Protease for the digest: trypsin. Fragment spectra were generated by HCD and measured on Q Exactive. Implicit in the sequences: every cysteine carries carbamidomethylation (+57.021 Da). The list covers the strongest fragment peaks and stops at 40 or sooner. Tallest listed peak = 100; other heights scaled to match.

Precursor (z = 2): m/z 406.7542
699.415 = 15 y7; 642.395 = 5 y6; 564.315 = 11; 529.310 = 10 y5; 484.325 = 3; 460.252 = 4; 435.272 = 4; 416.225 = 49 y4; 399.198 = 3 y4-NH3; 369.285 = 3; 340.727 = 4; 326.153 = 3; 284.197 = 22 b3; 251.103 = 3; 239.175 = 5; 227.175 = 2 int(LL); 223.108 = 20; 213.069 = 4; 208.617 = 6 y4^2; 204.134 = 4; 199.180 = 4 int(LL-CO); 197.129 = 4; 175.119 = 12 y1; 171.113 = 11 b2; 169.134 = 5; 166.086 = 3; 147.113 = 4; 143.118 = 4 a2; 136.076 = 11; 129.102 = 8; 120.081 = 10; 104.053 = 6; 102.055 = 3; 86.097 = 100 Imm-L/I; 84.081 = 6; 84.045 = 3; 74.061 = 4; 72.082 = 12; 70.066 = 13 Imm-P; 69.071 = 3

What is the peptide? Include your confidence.
IGLLPGSR (0.99)

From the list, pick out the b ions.
b2 and b3.

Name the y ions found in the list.
y1, y4, y5, y6 and y7.